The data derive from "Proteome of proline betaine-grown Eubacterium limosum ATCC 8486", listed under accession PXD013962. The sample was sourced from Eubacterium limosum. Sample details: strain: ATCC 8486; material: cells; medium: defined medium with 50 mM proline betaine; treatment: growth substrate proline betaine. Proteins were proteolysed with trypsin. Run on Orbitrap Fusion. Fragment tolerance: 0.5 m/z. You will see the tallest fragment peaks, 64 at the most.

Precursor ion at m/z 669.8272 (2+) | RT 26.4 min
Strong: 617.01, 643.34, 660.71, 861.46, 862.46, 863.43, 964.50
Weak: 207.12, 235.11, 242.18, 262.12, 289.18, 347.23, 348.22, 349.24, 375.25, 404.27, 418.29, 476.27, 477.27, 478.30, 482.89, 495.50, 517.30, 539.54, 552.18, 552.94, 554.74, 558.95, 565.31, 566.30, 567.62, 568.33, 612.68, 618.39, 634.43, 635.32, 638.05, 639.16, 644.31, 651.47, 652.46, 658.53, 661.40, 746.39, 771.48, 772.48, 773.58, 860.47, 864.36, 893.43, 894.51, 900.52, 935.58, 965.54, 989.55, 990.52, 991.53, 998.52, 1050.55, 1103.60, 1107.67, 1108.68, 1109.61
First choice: GFGIAM(+15.99)QTLDGGR 0.99
Modified residues: oxidation on M6
Calculated monoisotopic mass: 1337.6398 Da
Precursor mass error: +0.0 ppm
Share of listed intensity explained: 26%
Bonds covered: 9 of 12
Source protein: Acyl-CoA dehydrogenase (B2M23_01180, A0AAC9W1U1)
Measured neutral mass: 1337.640 Da
Order taken from the database: G1-G3, G12-R13
Fragment matches: 964.50 is y9, 660.71 is parent-H2O^2, 893.43 is y8, 965.54 is y9 isotope, 404.27 is y4, 618.39 is y6, 746.39 is y7, 289.18 is y3, 517.30 is y5, 1050.55 is b10, 347.23 is a4, 418.29 is a5, 1107.67 is b11, 565.31 is a6, 262.12 is b3, 894.51 is y8 isotope, 482.89 is y9^2, 375.25 is b4, 539.54 is y10^2, 935.58 is b9